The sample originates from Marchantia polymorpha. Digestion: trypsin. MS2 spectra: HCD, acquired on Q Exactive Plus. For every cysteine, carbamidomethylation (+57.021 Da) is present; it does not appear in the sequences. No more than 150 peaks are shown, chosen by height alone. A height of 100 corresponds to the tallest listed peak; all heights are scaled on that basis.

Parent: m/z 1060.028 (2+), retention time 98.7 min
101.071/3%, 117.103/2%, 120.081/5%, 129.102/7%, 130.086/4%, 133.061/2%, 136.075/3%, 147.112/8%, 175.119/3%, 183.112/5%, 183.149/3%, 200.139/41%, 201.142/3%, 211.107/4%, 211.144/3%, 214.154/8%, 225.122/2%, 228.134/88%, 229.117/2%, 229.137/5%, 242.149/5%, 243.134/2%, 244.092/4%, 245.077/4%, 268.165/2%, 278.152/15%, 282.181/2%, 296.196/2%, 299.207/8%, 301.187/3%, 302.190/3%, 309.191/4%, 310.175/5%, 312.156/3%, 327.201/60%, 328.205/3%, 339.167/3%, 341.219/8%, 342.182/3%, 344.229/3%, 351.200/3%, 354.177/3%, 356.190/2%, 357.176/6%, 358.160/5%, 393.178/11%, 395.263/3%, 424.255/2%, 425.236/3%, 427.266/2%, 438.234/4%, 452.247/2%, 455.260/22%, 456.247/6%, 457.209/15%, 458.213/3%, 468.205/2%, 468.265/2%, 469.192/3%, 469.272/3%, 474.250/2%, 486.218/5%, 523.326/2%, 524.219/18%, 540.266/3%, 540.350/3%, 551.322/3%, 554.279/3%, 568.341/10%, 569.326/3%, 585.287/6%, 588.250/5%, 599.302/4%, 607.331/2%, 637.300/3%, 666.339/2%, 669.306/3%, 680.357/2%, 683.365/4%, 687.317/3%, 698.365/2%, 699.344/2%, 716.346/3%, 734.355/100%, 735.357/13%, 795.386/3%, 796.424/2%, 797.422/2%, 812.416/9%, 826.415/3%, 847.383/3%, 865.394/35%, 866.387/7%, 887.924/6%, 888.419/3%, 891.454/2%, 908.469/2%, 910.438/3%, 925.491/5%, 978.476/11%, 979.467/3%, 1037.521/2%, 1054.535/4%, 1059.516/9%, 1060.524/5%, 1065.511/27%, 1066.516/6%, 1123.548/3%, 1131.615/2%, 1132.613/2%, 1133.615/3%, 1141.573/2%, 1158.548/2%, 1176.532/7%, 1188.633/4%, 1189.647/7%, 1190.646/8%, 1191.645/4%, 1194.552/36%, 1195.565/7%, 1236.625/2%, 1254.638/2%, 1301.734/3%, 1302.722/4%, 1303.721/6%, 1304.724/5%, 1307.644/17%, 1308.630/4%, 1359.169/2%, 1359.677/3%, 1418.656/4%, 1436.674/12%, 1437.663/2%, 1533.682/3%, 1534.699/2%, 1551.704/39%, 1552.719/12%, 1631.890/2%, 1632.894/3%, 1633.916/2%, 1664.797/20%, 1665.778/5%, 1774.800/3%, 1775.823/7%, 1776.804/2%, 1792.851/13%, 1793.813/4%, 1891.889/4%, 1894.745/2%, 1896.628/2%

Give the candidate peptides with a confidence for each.
NLVQIDEIESLMPIMDMK
Assignment confidence: 0.99

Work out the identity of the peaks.
101.07 is Imm-Q; 129.10 is y_1-H2O; 130.09 is y_1-NH3; 147.11 is y_1; 183.15 is internal-PI-CO; 200.14 is a_2; 201.14 is a_2 isotope; 211.11 is b_2-NH3; 211.14 is internal-PI; 214.15 is internal-QI-CO; 225.12 is internal-EI-H2O; 228.13 is b_2; 229.12 is internal-ID; 229.14 is b_2 isotope; 242.15 is internal-QI; 243.13 is internal-EI; 245.08 is internal-DE; 278.15 is y_2; 299.21 is a_3; 309.19 is b_3-H2O; 310.18 is b_3-NH3; 327.20 is b_3; 328.21 is b_3 isotope; 341.22 is internal-LVQ; 342.18 is internal-LMP; 357.18 is internal-QID; 358.16 is internal-IDE; 393.18 is y_3; 427.27 is a_4; 438.23 is b_4-NH3; 455.26 is b_4; 456.25 is internal-VQID; 457.21 is internal-PIMD; 458.21 is internal-PIMD isotope; 486.22 is internal-QIDE; 524.22 is y_4; 540.35 is a_5; 551.32 is b_5-NH3; 568.34 is b_5; 588.25 is internal-PIMDM; 637.30 is y_5; 666.34 is b_6-NH3; 683.37 is b_6; 716.35 is y_6-H2O; 734.36 is y_6; 735.36 is y_6 isotope; 795.39 is b_7-NH3; 812.42 is b_7; 847.38 is y_7-H2O; 865.39 is y_7; 887.92 is y_15-H2O(2+); 888.42 is y_15-H2O(2+) isotope; 908.47 is b_8-NH3; 925.49 is b_8; 978.48 is y_8; 1037.52 is b_9-NH3; 1054.54 is b_9; 1065.51 is y_9; 1066.52 is y_9 isotope; 1123.55 is b_10-H2O; 1141.57 is b_10; 1176.53 is y_10-H2O; 1194.55 is y_10; 1195.57 is y_10 isotope; 1236.63 is b_11-H2O; 1254.64 is b_11; 1307.64 is y_11; 1418.66 is y_12-H2O; 1436.67 is y_12; 1533.68 is y_13-H2O; 1551.70 is y_13; 1552.72 is y_13 isotope; 1664.80 is y_14; 1775.82 is y_15-NH3; 1792.85 is y_15; 1891.89 is y_16